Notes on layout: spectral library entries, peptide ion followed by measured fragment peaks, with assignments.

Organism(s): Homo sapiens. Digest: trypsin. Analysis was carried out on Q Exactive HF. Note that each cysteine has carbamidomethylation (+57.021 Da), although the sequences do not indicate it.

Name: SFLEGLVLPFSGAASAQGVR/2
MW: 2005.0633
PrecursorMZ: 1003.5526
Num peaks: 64
143.119 3
157.135 3
159.093 9
175.120 13 y1
181.098 3
183.150 7 int LP-CO
184.109 6
201.124 3
207.115 14 a2
211.145 4 int LP
213.089 3
226.120 4
235.109 6 b2
240.135 3
244.168 3
262.086 2
270.183 3 int GLV
271.142 5
272.173 5
274.121 3
280.168 3
285.157 3 int QGV
300.156 9 int LEG
301.189 3
303.172 3
312.156 3
326.173 9
330.183 3 b3-H2O
348.193 4 b3
413.242 3 int LEGL
416.256 4
442.279 4
459.227 3 b4-H2O
468.249 2
506.261 3 a5
516.249 11 b5-H2O
534.168 4
534.258 4 b5
545.300 4
559.183 3
605.200 3
619.348 4 a6
628.342 6
629.339 8 b6-H2O
630.328 3
647.343 7 b6
746.410 3 b7
816.437 4 y9
871.403 2
903.468 4 y10
958.481 3
1027.568 3
1050.538 5 y11
1129.579 4 y12-H2O
1130.566 6 y12-NH3
1142.592 3
1147.592 100 y12
1148.474 3
1243.658 2 y13-NH3
1260.677 36 y13
1359.752 18 y14
1436.728 6
1529.852 4 y16
1904.973 3
ID confidence: 99%

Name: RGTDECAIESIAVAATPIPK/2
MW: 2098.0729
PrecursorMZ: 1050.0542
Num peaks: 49
144.742 4
147.114 8 y1
158.631 4
161.112 4
183.150 9
195.987 3
214.195 6
226.157 16 y2-H2O
244.167 100 y2
420.221 3
430.207 14 b4
452.206 4
454.305 14 y4
516.729 4
551.237 13 b10-H2O^2
555.353 3 y5
559.251 4 b5
560.243 8 b10^2
602.788 3
607.779 16 b11-H2O^2
616.785 6 b11^2
652.306 24 b12^2
697.431 3 y7
701.840 7 b13^2
727.865 3
737.356 3 b14^2
790.318 5 b7
790.523 3
823.396 4 b16^2
903.402 5 b8
1032.442 9 b9
1041.040 7 precursor-H2O^2
1101.466 10 b10-H2O
1119.472 7 b10
1204.564 5 a11
1215.501 3
1232.554 5 b11
1303.597 13 b12
1326.059 3
1402.666 6 b13
1473.701 6 b14
1516.741 4 a15
1544.749 7 b15
1601.774 9
1617.787 11 a16
1627.775 6 b16-H2O
1645.779 11 b16
1827.940 20 a18
1855.917 10 b18
ID confidence: 99%

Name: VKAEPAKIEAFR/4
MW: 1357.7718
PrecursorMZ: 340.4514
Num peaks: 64
102.056 3 immonium E
103.055 3
110.072 13
115.087 3
120.081 52 immonium F
129.103 100
130.066 8
130.087 18
136.076 37
139.087 3
141.103 7 b3-H2O^2
147.113 12
155.082 3
155.118 5
158.093 6 y1-NH3
159.092 3
166.087 4
169.098 3
173.129 6
175.120 23 y1
183.113 7
186.124 5
187.108 3
191.119 3
193.098 3
195.113 6
197.129 4
197.166 3
200.140 12
204.135 17
209.140 6
209.165 5
211.109 4
215.140 3
221.129 4
225.099 3
227.176 5
228.135 7
237.135 4
240.135 3
246.182 3
249.160 10
258.145 4
288.204 6
297.192 3 int PAK
301.187 4
317.218 5
322.188 8 y2
322.250 35
324.988 4
329.182 3 int KAE
359.030 10
381.216 3
385.219 3
393.226 7 y3
404.251 12
482.262 3
486.267 4
504.259 4 y4-H2O
514.263 3
522.268 12 y4
567.314 7
635.352 14 y5
763.445 4 y6
ID confidence: 99%

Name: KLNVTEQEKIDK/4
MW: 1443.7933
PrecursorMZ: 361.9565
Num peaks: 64
110.072 20
114.067 7
115.087 6
116.046 8
120.081 64
129.066 16
129.103 100 y1-H2O
130.087 41 y1-NH3
136.076 11
140.071 9
141.103 10
143.118 8
145.072 14
147.113 35 y1
157.072 12
157.109 7
158.092 10
159.092 15
169.098 5
173.129 24
175.119 65
185.092 7
186.124 7
191.118 7
197.129 9
197.165 9
198.088 9
198.124 10
201.124 5
203.103 17
212.103 6
224.176 13 b2-H2O
226.119 7
229.109 8
240.098 11
240.135 14
241.203 7
242.187 8 b2
248.162 8
258.109 9
261.156 5
262.140 25 y2
294.182 7
299.151 10
302.150 5
311.208 11
326.161 7
327.146 19
338.219 12 b3-H2O
339.203 19 b3-NH3
343.188 5
344.172 33
351.203 6
356.230 15 b3
372.202 6 y6-NH3^2
375.223 9 y3
436.230 13 y7-H2O^2
438.237 16
455.298 7 b4
503.283 8
509.272 43
608.340 6
632.362 6 y5
798.336 7
ID confidence: 99%

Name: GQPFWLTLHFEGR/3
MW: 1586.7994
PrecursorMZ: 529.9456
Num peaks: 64
110.072 44 immonium H
113.072 6
115.088 16
120.082 100 immonium F
124.040 5
126.092 5
129.067 20
129.103 32
130.066 13
130.087 12
132.082 6
133.044 7
136.076 13
141.067 7
143.082 6
147.114 8
152.035 56
158.093 12 a2
159.093 47 immonium W
169.062 31 b2-NH3
170.061 5
171.078 7
173.130 34
175.088 15
175.120 22 y1
186.089 20 b2
187.088 6
187.145 13 int LT-CO
197.129 7 int LT-H2O
199.073 5
201.125 12
215.140 10 int LT
217.135 85 int PF-CO
226.120 9 int QP
232.142 26 y2
233.166 5
245.130 28 int PF
251.152 8 int LH
255.151 11
257.142 6 int HF-CO
272.178 23 int WL-CO
285.138 10 int HF
288.205 8
294.183 6
300.172 5 int WL
306.162 13 int FW-CO
323.160 19 y5^2
334.157 17 int FW
361.185 16 y3
430.228 6 y7^2
431.210 19 int PFW
486.770 12 y8^2
502.315 13
508.255 31 y4
569.346 5
571.297 9 y9-NH3^2
579.812 6 y9^2
585.279 6
645.313 38 y5
758.399 24 y6
830.458 9
859.447 61 y7
972.533 37 y8
1158.612 13 y9
ID confidence: 99%

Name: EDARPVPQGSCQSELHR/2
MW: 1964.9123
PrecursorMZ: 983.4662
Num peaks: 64
157.109 1 y1-H2O
158.093 2 y1-NH3
169.134 3
175.119 21 y1
211.119 6
215.424 2
228.146 3 int AR
229.795 1
229.858 3
229.901 1
229.914 3
229.927 2
229.983 1
251.151 1 int LH
252.146 2
295.152 3 y2-NH3
312.179 2 y2
408.237 1 y3-NH3
424.268 1 int ARPV
425.263 6 y3
437.179 2
444.221 2 a4
455.189 1 b4-NH3
472.216 8 b4
552.244 2 b5-NH3
640.342 2 a6
649.800 8 y11^2
668.337 4 b6
747.858 1 y13^2
761.199 1
817.399 1 y14-NH3^2
825.913 1 y14^2
831.413 3
843.914 1
846.422 1
852.426 3 y15-H2O^2
852.920 8 y15-NH3^2
860.928 2
861.028 2
861.430 100 y15^2
896.409 1 b16^2
910.429 1 y16-NH3^2
918.943 4 y16^2
937.961 2
944.445 2
953.448 4
965.948 2
974.458 14 precursor-H2O^2
974.957 20 precursor-NH3^2
985.474 1
1073.486 3 y9
1133.260 1
1134.023 1
1269.605 1
1281.572 3 y11-NH3
1297.594 3
1298.593 16 y11
1494.714 13 y13
1541.672 4 b14
1547.738 2
1626.747 1 a15
1654.742 2 b15
1763.804 1
1791.799 3 b16
ID confidence: 99%